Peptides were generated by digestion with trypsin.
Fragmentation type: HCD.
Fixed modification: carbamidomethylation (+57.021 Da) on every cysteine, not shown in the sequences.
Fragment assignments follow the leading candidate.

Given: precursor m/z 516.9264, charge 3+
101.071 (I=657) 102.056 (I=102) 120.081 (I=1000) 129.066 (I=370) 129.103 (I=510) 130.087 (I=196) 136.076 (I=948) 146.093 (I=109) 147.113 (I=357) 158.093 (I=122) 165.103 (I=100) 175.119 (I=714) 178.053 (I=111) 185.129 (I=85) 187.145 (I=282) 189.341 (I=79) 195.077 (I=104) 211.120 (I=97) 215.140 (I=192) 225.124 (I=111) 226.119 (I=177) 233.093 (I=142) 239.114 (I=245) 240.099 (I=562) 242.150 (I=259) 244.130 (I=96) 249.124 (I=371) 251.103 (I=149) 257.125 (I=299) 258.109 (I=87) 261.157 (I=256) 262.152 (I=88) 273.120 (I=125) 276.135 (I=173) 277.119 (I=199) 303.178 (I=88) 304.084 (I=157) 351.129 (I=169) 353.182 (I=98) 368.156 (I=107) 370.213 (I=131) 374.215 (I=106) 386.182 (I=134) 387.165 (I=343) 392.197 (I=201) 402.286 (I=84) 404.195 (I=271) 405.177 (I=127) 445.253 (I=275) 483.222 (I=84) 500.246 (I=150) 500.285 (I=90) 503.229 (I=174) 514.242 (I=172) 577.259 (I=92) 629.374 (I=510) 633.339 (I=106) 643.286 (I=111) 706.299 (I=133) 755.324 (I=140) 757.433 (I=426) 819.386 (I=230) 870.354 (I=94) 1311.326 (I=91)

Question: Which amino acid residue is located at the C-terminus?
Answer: Lysine, symbol K.

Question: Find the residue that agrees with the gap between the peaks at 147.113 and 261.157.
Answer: Taking the difference yields 114.044, in agreement with asparagine (N), residue mass 114.043.

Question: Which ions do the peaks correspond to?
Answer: 101.071 (a1), 120.081 (immonium F), 129.103 (y1-18), 130.087 (y1-17), 147.113 (y1), 239.114 (b2-18), 240.099 (b2-17), 244.130 (y2-17), 257.125 (b2), 261.157 (y2), 386.182 (b3-18), 387.165 (b3-17), 392.197 (y3), 404.195 (b3), 503.229 (y4-17), 514.242 (b4-18), 633.339 (y5), 643.286 (b5-17)

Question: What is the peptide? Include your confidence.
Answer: QQFQQQQLQMNK
Confidence: firm

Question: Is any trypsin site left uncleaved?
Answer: No, none.

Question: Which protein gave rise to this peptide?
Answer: Histone deacetylase 4 (HDAC4, P56524), residues 495 to 506.